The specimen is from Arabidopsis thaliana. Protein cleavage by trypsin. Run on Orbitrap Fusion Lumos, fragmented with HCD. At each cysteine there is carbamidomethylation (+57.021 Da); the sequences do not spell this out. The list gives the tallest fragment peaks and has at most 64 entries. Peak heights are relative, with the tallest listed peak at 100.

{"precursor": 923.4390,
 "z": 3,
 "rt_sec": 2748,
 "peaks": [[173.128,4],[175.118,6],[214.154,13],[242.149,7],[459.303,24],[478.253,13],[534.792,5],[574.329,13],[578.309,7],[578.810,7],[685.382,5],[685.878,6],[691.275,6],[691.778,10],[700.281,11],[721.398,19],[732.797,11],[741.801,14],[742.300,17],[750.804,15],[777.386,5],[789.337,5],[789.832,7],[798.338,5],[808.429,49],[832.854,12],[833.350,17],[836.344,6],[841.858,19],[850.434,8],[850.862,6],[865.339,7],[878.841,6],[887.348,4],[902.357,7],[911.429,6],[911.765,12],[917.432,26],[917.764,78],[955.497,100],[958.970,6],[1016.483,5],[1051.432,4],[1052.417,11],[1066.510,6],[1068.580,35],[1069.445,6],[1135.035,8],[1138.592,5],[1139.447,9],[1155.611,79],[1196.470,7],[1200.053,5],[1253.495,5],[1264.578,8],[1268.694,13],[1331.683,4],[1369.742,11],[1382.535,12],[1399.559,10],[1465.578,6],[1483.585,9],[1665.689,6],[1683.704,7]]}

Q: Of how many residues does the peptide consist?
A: Residue count: 25.

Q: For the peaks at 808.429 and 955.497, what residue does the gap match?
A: It works out to 147.068, which fits phenylalanine (F) (residue mass 147.068).

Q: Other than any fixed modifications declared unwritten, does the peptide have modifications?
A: No.

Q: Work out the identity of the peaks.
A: 175.118 y(1); 459.303 y(4); 574.329 y(5); 721.398 y(6); 808.429 y(7); 955.497 y(8); 478.253 y(8)^2+; 1068.580 y(9); 534.792 y(9)^2+; 1155.611 y(10); 578.309 y(10)^2+; 1268.694 y(11); 1369.742 y(12); 685.382 y(12)^2+; 850.434 y(16)^2+; 1066.510 y(20)^2+; 1135.035 y(21)^2+; 242.149 b(2); 1069.445 b(9); 1399.559 b(13); 700.281 b(13)^2+; 750.804 b(14)^2+; 850.862 b(16)^2+; 1138.592 y(10)-17; 836.344 b(7)-17; 1051.432 b(9)-18; 1052.417 b(9)-17; 1139.447 b(10)-17; 1196.470 b(11)-17; 1253.495 b(12)-17; 1382.535 b(13)-17; 691.275 b(13)-18^2+; 1483.585 b(14)-17; 741.801 b(14)-18^2+; 798.338 b(15)-18^2+; 1683.704 b(16)-17; 841.858 b(16)-18^2+; 214.154 a(2); 917.432 parent-18^3+; 917.764 parent-17^3+; 578.810 y(10)^2+ M+1; 685.878 y(12)^2+ M+1; 691.778 b(13)-18^2+ M+1; 742.300 b(14)-18^2+ M+1

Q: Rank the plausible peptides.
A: QIEEHTDSESGGETLSIFSFDGKVR
P(correct): 99%